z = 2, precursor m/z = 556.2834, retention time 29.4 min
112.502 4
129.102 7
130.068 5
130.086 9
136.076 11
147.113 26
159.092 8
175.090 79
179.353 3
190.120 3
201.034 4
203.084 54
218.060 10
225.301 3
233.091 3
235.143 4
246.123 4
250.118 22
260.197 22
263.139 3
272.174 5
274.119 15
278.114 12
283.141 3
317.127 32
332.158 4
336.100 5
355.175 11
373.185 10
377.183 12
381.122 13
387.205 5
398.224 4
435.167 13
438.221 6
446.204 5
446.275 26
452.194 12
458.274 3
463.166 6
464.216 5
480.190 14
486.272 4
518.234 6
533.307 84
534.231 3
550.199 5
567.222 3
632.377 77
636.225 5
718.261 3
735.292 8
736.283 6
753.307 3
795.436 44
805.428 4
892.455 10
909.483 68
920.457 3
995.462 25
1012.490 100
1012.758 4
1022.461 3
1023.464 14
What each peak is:
129.102  y(1)-H2O+
130.086  y(1)-NH3+
136.076  imm(Y)
147.113  y(1)+
159.092  imm(W)
175.090  a(2)+
203.084  b(2)+
218.060  int CN
235.143  int YV-CO
246.123  int SW-CO
250.118  int NY-CO
260.197  y(2)+
263.139  int YV
274.119  int SW
278.114  int NY
317.127  b(3)+
355.175  int VSW-H2O
373.185  int VSW
377.183  int NYV
381.122  int CNY
398.224  y(6)++
446.275  y(3)+
452.194  a(4)+
463.166  b(4)-NH3+
464.216  int NYVS
480.190  b(4)+
486.272  int VSWI
533.307  y(4)+
632.377  y(5)+
795.436  y(6)+
892.455  y(7)-NH3+
909.483  y(7)+
995.462  y(8)-NH3+
1012.490  y(8)+
Best match: VCNYVSWIK (high)
Modified residues: none | Elemental formula: C52H78N12O13S | Error: -0.9 ppm | Explained intensity: 85% | Neutral mass: 1110.552 Da | Order taken from the database: none

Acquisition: The sample analysed here came from Eubacterium maltosivorans. Experimental condition: material: cells; medium: basal medium with 2.5 g/L peptone and 2.5 g/L yeast extract; treatment: betaine; dose: 20 mM; time: late exponential phase. Protease: trypsin. Instrument: Orbitrap Exploris 480; fragmentation: HCD.